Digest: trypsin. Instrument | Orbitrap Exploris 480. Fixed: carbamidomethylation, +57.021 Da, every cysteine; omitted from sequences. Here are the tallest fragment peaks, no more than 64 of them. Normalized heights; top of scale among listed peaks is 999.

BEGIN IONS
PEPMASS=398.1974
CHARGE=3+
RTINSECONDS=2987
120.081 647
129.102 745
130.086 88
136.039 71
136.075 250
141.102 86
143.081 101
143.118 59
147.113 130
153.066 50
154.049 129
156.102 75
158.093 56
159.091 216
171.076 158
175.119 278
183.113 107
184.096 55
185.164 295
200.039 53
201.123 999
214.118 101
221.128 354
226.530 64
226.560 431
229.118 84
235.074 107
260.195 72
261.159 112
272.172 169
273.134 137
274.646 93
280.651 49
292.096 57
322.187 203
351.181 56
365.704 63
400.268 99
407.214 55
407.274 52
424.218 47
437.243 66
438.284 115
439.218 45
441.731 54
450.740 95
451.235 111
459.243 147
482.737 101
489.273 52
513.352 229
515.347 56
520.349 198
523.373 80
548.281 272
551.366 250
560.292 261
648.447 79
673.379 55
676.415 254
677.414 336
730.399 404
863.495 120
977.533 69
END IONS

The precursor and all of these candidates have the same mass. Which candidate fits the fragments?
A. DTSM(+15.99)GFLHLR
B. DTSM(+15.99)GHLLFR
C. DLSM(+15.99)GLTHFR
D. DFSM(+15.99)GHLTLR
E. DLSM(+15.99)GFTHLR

C

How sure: almost certain
What each peak is: y1+ = 175.119, y2+ = 322.187, y3+ = 459.243, y4+ = 560.292, y4++ = 280.651, y5+ = 673.379, y6+ = 730.399, y6++ = 365.704, y7++ = 439.218, y8++ = 482.737, b2+ = 229.118, y1-NH3+ = 158.093, y8-CH4SO++ = 450.740, a2+ = 201.123, internal-SM(+15.99)G = 292.096, immonium F = 120.081